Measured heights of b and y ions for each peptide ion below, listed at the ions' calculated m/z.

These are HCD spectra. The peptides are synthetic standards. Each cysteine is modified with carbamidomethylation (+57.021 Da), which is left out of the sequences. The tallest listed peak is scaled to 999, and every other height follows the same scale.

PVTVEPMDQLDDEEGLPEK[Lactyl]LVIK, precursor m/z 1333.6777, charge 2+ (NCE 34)
147.113 <124> y1
197.128 <414> b2
260.197 <172> y2
298.176 <804> b3
359.265 <159> y3
397.245 <280> b4
472.349 <132> y4
526.287 <382> b5
623.340 <56> b6
672.465 <119> y5
869.407 <63> b8
898.561 <999> y7
1011.645 <39> y8
1068.666 <228> y9
1071.038 <44> y18++
1110.550 <31> b10
1197.709 <97> y10
1326.751 <80> y11
1441.778 <106> y12
1469.646 <26> b13
1556.805 <122> y13
1669.889 <60> y14
1768.795 <29> b16
1912.975 <46> y16

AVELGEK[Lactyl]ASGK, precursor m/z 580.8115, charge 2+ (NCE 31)
147.113 <117> y1
171.113 <978> b2
204.134 <119> y2
291.166 <221> y3
300.155 <513> b3
346.185 <2> y6++
362.203 <225> y4
374.695 <77> y7++
413.239 <39> b4
431.237 <54> y8++
470.261 <16> b5
495.759 <21> y9++
562.320 <287> y5
599.304 <15> b6
691.362 <71> y6
748.384 <999> y7
861.468 <443> y8
957.489 <7> b9
990.510 <486> y9
1089.579 <15> y10

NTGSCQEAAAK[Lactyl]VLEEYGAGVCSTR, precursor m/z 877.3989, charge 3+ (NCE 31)
175.119 <999> y1
216.098 <343> b2
273.119 <43> b3
276.167 <323> y2
311.652 <145> y5++
340.163 <10> y6++
360.151 <88> b4
363.199 <584> y3
375.682 <103> y7++
404.193 <30> y8++
679.319 <355> y6
807.378 <917> y8
820.901 <105> y14++
830.878 <33> b15++
1004.949 <106> b19++
1056.007 <74> y19++
1134.499 <48> b21++
1179.539 <52> y21++
1228.526 <24> y11
1228.539 <24> b23++
1258.573 <29> y23++
1531.706 <27> b14

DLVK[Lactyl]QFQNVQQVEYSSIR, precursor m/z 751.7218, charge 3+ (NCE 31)
175.119 <261> y1
229.118 <849> b2
231.637 <24> y4++
288.203 <114> y2
328.187 <221> b3
375.235 <178> y3
402.219 <64> b6++
427.224 <4> y7++
462.267 <304> y4
466.248 <44> b7++
491.254 <21> y8++
523.269 <95> b8++
528.303 <135> b4
572.803 <73> b9++
604.817 <11> y10++
625.330 <610> y5
636.833 <8> b10++
656.361 <113> b5
750.396 <11> b12++
754.373 <999> y6
803.430 <133> b6
853.441 <777> y7
863.431 <8> y14++
931.488 <23> b7
963.489 <97> y15++
981.500 <630> y8
983.481 <68> b16++
1045.531 <110> b8
1109.559 <451> y9
1144.600 <111> b9
1208.627 <43> y10
1272.658 <5> b10
1322.670 <65> y11
1400.717 <5> b11
1597.797 <27> y13

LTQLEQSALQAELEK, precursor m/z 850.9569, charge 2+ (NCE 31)
147.113 <927> y1
215.139 <468> b2
276.155 <353> y2
343.198 <999> b3
389.239 <627> y3
456.282 <557> b4
518.282 <553> y4
558.798 <30> y10++
585.324 <269> b5
589.319 <770> y5
713.383 <143> b6
717.378 <862> y6
743.891 <68> y13++
794.415 <114> y14++
830.462 <500> y7
871.452 <45> b8
901.499 <276> y8
984.536 <57> b9
988.531 <819> y9
1116.589 <674> y10
1245.632 <872> y11
1358.716 <699> y12
1425.758 <19> b13
1486.775 <16> y13

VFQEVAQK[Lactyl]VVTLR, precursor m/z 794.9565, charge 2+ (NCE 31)
175.119 <476> y1
247.144 <285> b2
288.203 <104> y2
375.203 <248> b3
389.251 <347> y3
394.255 <4> y6++
488.319 <298> y4
493.803 <35> y8++
504.245 <292> b4
551.301 <6> b9++
587.388 <274> y5
603.314 <74> b5
671.888 <2> y11++
745.422 <16> y12++
787.504 <279> y6
802.409 <34> b7
915.562 <320> y7
986.599 <999> y8
1002.525 <40> b8
1085.668 <509> y9
1101.594 <18> b9
1214.710 <370> y10
1342.769 <112> y11

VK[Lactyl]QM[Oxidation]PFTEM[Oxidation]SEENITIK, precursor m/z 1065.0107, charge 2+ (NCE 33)
147.113 <908> y1
300.192 <795> b2
361.245 <629> y3
428.250 <805> b3
588.372 <411> y5
1209.567 <438> y10
1554.736 <999> y13

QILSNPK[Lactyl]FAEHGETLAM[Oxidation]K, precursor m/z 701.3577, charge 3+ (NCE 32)
147.113 <723> y1
242.150 <423> b2
294.148 <230> y2
355.234 <133> b3
365.185 <125> y3
383.194 <34> y7++
451.724 <46> y8++
478.269 <22> y4
536.295 <47> b9++
551.763 <129> y10++
579.317 <45> y5
625.298 <18> y11++
669.346 <101> b11++
708.360 <7> y6
725.356 <50> y12++
765.381 <47> y7
773.882 <999> y13++
830.904 <116> y14++
869.444 <361> b15++
874.420 <176> y15++
902.440 <130> y8
930.962 <131> y16++
987.504 <50> y17++
1000.546 <18> b8
1102.520 <94> y10
1249.588 <141> y11

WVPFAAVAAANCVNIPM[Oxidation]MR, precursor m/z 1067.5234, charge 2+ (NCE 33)
175.119 <448> y1
286.155 <160> b2
550.248 <999> y4
672.350 <126> b6
777.375 <221> y6
1357.672 <374> b13

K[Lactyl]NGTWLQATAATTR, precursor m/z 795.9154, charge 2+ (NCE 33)
175.119 <241> y1
276.167 <87> y2
315.166 <312> b2
372.188 <169> b3
377.214 <118> y3
448.251 <172> y4
473.235 <116> b4
519.289 <156> y5
620.336 <319> y6
691.373 <595> y7
772.399 <41> b6
819.432 <999> y8
932.516 <979> y9
1118.595 <751> y10
1219.643 <232> y11
1276.664 <536> y12
1315.664 <86> b12
1390.707 <186> y13

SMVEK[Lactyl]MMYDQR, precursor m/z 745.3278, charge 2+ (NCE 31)
175.119 <236> y1
219.080 <999> b2
303.178 <995> y2
318.148 <234> b3
418.204 <146> y3
447.191 <71> b4
455.198 <1> b7++
522.236 <47> y7++
581.268 <366> y4
586.757 <19> y8++
647.307 <72> b5
712.308 <456> y5
778.347 <27> b6
843.349 <846> y6
909.388 <23> b7
1043.465 <516> y7
1172.507 <464> y8
1271.576 <244> y9